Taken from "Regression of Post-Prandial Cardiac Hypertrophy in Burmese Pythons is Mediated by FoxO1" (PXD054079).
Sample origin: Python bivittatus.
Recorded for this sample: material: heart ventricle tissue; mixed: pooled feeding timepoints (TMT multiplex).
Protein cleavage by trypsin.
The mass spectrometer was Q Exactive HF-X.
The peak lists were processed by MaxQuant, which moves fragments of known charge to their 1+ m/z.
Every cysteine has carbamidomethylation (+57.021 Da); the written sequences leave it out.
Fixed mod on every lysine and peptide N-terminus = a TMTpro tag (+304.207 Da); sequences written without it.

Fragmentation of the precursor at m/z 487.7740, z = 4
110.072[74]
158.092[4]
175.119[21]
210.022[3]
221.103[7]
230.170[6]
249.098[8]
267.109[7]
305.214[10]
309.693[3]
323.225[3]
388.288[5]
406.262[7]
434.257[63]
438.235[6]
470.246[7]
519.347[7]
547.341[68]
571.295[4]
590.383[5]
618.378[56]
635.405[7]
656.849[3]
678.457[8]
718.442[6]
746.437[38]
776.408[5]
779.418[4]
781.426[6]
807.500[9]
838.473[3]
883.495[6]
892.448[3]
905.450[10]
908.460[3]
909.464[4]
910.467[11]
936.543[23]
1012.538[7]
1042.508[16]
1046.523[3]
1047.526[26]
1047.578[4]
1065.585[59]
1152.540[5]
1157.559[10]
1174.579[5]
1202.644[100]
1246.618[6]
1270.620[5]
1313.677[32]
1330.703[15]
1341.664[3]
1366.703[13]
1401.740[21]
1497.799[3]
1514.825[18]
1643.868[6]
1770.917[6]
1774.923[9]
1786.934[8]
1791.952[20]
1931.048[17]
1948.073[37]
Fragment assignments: y1 = 175.119, y3 = 678.457, y4 = 807.500, y5 = 936.543, y6 = 1065.585, y7 = 1202.644, y8 = 1330.703, y9 = 1401.740, y10 = 1514.825, b1 = 434.257, b2 = 547.341, b3 = 618.378, b4 = 746.437, b5 = 883.495, b6 = 1012.538, b7++ = 571.295, b8 = 1270.620, b9 = 1341.664, y1-NH3 = 158.092, y6-H2O = 1047.578, y8-NH3 = 1313.677, y8-H2O++ = 656.849, y10-NH3 = 1497.799, a1 = 406.262, a2 = 519.347, a3 = 590.383, a4 = 718.442, precursor = 1948.073, int(HE-H2O) = 249.098, int(HE) = 267.109, imm(H) = 110.072, tag ion = 305.214
Assignment: ELAQHEEEAKR (very strong, 99%)
Mods: only the fixed ones; Monoisotopic mass: 1947.0671 Da; Intensity explained: 75%; Cleavages seen: 10 of 10; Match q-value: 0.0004; From protein: Nuclear mitotic apparatus protein 1 isoform X1 (NUMA1, A0A9F5J818); Organism: Python bivittatus